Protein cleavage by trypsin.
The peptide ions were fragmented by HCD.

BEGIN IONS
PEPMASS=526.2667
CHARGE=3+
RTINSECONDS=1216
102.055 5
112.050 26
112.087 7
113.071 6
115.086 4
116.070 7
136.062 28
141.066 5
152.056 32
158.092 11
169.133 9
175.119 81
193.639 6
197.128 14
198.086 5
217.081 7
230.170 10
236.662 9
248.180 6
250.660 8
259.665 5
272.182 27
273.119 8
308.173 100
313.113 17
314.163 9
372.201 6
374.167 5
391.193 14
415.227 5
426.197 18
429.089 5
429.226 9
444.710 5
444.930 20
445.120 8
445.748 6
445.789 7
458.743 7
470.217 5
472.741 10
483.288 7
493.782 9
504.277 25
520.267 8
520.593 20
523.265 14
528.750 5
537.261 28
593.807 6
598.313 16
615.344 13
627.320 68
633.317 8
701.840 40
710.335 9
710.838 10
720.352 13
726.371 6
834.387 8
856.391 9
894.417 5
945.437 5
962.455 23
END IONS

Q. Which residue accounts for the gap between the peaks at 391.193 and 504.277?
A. The distance between the peaks is 113.084, which fits the residue mass of leucine or isoleucine (L/I), 113.084.

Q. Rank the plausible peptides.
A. [+229.1629]-RNDQNSEITDR
Conf.: 90%

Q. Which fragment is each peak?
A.
102.055 imm(E)
112.087 imm(R-17)
158.092 y1-17
175.119 y1
193.639 b1(2+)
217.081 internal SE
230.170 tag ion
250.660 b2(2+)
273.119 y2-17
308.173 b3(2+)
372.201 b4(2+)
374.167 y3-17
391.193 y3
429.226 b5(2+)
472.741 b6(2+)
483.288 b2-17
504.277 y4
520.267 precursor-18(3+)
520.593 precursor-17(3+)
528.750 b7-17(2+)
537.261 b7(2+)
593.807 b8(2+)
598.313 b3-17
615.344 b3
633.317 y5
701.840 b10(2+)
720.352 y6
726.371 b4-17
834.387 y7
945.437 y8-17
962.455 y8